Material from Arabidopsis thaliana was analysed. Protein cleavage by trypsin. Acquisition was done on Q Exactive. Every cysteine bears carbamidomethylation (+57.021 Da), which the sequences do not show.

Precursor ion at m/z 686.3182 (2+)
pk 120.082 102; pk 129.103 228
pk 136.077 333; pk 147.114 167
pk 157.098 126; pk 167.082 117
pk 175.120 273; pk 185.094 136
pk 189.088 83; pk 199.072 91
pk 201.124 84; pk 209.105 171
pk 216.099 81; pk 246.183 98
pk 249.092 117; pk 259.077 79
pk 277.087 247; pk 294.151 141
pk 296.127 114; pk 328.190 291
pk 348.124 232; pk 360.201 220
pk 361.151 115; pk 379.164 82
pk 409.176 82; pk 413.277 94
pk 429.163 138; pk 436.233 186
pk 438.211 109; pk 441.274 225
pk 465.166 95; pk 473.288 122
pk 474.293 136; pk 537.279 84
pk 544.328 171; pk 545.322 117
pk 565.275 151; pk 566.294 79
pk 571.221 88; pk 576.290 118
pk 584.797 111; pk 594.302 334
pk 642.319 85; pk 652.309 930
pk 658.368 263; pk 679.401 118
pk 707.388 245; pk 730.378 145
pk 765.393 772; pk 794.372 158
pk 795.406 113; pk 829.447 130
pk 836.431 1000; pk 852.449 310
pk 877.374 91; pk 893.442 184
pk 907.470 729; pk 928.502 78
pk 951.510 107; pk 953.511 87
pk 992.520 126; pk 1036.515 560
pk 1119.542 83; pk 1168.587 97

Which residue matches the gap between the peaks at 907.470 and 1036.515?
The residue matching the gap of 129.045 is glutamate (E), residue mass 129.043.

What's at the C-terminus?
R, that is, arginine.

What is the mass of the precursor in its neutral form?
Take the m/z, subtract 1.00728, multiply what remains by 2, and you get 1370.622 Da.

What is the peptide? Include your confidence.
STM[Oxidation]EAAISEFNR [99%]

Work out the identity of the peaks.
120.082 imm(F), 175.120 y1, 189.088 b2, 348.124 int. M[Oxidation]EA, 436.233 y3, 465.166 b4, 565.275 y4, 652.309 y5, 765.393 y6, 836.431 y7, 907.470 y8, 1036.515 y9, 1119.542 y10-CH4SO

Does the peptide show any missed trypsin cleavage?
It has none.